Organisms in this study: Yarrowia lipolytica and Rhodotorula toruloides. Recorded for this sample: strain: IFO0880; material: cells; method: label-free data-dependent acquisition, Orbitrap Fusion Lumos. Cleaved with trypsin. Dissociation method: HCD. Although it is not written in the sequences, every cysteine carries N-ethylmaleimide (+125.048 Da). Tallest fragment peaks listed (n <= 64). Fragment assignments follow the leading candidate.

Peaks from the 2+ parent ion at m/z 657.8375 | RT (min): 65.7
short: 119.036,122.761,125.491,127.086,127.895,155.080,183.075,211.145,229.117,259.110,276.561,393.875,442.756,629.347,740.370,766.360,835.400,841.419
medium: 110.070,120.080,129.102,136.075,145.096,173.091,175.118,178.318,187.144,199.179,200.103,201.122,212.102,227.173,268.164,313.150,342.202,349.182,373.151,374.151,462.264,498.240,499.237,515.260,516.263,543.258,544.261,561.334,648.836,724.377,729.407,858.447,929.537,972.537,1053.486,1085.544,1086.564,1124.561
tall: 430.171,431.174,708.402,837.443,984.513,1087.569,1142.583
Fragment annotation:
175.118  y1
349.182  y3
462.264  y4
561.334  y5
708.402  y6
837.443  y7
984.513  y8
1142.583  y10
173.091  b2
1124.561  y10-H2O
155.080  b2-H2O
212.102  b3-H2O
313.150  b4-H2O
835.400  b8-H2O
145.096  a2
648.836  precursor-H2O^2+
120.080  imm. F
Proposed sequence: ATGTFEFVISSR [99%]
Formula: C59H91N15O19
Precursor mass error: -0.9 ppm
Intensity explained: 38%
Bonds covered: 8 of 11
Organism: Rhodotorula toruloides
Neutral mass: 1313.660 Da
Order not fixed by the main ion series: A1-T2, G3-T4